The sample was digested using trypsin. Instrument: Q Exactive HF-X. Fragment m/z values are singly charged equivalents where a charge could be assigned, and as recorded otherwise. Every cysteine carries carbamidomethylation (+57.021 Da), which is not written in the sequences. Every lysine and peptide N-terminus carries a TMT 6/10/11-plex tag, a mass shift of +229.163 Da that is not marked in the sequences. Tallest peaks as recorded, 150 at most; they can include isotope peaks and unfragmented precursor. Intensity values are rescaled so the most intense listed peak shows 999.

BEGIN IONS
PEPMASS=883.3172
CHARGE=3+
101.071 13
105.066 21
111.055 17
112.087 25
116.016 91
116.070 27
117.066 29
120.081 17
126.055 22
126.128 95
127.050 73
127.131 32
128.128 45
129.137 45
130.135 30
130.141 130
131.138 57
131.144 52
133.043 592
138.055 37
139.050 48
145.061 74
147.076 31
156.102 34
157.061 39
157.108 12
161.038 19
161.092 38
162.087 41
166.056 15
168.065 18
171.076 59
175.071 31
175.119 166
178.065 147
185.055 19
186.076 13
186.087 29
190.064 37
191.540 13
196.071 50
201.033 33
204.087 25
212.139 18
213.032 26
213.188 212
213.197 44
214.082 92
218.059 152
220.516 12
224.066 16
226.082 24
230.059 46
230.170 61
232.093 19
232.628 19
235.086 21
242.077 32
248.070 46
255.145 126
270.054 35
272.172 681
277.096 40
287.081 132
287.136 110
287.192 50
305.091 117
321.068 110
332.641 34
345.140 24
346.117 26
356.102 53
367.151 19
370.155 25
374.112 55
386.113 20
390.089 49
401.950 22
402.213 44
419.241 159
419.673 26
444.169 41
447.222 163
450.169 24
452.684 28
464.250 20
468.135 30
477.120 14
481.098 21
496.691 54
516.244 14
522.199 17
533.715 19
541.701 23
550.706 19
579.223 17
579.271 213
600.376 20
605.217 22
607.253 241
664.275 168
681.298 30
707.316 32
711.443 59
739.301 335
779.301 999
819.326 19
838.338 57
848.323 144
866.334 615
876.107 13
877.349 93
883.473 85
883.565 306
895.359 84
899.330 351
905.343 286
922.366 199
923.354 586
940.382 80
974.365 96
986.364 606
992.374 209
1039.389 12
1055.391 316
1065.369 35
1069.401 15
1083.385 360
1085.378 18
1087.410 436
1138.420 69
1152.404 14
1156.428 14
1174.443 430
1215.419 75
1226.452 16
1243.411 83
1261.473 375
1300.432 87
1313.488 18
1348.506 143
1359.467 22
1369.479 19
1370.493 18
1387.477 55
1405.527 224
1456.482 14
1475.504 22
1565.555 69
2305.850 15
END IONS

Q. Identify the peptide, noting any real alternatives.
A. GCCGDSGCCGSSSTSCCCFPR [almost certain]

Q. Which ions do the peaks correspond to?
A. immonium R-17 112.087, int. SG-28 117.066, immonium F 120.081, reporter ion 126.128, int. SG-18 127.050, reporter ion 127.131, reporter ion 128.128, reporter ion 129.137, reporter ion 130.135, reporter ion 130.141, reporter ion 131.138, reporter ion 131.144, immonium C(cam) 133.043, int. SG 145.061, int. SS-28 147.076, int. SS-18 157.061, y1-18 157.108, int. SS 175.071, y1 175.119, int. CG-28 190.064, int. GSS-18 214.082, int. CG 218.059, int. SC-18 230.059, tag ion 230.170, int. GSS 232.093, int. SC 248.070, y2-17 255.145, y2 272.172, int. SGC-18 287.081, b1 287.192, int. SGC 305.091, int. CC 321.068, y5(2+) 370.155, y3-17 402.213, y3 419.241, b2 447.222, y6(2+) 450.169, int. CCF 468.135, int. CCC 481.098, y4 579.271, b3 607.253, b4 664.275, y5 739.301, b5 779.301, a6 838.338, b6-18 848.323, b6 866.334, a7 895.359, y6 899.330, b7-18 905.343, b7 923.354, y7 986.364, a8 1055.391, b8-18 1065.369, y8-18 1069.401, b8 1083.385, y8 1087.410, y9-18 1156.428, y9 1174.443, a9 1215.419, b9 1243.411, y10 1261.473, b10 1300.432, y11 1348.506, a11 1359.467, b11 1387.477, y12 1405.527, b12-18 1456.482, y13 1565.555

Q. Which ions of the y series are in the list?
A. y1, y2, y3, y4, y5, y6, y7, y8, y9, y10, y11, y12 and y13.

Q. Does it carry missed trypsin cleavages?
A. There are none.

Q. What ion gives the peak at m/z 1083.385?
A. m/z 1083.385, ion b8, the first 8 residues (GCCGDSGC), charge 1+.

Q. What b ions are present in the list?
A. b1, b2, b3, b4, b5, b6, b7, b8, b9, b10 and b11.